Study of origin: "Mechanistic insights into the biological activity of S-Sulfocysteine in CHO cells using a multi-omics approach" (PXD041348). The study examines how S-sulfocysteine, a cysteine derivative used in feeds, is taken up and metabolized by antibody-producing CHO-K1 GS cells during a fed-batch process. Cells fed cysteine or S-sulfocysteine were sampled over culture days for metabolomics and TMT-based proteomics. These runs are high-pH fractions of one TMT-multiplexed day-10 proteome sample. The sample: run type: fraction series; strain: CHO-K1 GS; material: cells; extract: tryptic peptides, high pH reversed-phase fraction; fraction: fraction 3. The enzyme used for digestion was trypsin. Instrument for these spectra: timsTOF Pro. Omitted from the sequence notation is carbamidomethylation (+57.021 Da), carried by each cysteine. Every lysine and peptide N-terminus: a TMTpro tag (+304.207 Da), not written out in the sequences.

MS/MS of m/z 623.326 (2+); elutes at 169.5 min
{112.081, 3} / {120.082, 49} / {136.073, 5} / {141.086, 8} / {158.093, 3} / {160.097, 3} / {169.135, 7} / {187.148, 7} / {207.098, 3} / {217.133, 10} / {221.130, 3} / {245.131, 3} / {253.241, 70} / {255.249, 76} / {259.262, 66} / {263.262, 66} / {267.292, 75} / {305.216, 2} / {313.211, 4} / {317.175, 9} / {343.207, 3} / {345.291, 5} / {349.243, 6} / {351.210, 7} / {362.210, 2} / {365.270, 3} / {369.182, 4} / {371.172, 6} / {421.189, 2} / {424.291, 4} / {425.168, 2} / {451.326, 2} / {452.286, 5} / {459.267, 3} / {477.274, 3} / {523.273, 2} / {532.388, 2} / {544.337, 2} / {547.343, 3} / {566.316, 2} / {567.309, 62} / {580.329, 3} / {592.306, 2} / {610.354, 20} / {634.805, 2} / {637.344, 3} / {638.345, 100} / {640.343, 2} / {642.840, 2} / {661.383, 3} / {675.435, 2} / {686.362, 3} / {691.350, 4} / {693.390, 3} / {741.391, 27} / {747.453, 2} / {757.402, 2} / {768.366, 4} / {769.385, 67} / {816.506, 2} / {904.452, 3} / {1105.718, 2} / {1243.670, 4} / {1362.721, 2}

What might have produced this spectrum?
FDAMPFTL
Match confidence: fairly confident
Runners-up: nothing close

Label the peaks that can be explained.
- Imm-F, 120.08
- intact tag, 305.22
- y3-H2O, 362.21
- a1, 424.29
- b1, 452.29
- y4, 477.27
- b2, 567.31
- a3, 610.35
- b3, 638.35
- a4, 741.39
- b4, 769.39

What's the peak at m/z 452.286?
The signal at m/z 452.286 corresponds to b1, namely the first residue (F), charge 1+.

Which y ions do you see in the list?
y4.

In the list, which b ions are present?
b1, b2, b3 and b4.

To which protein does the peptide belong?
Proliferation-associated protein 2G4 (Pa2g4, G3HRK0), residues 273 to 280.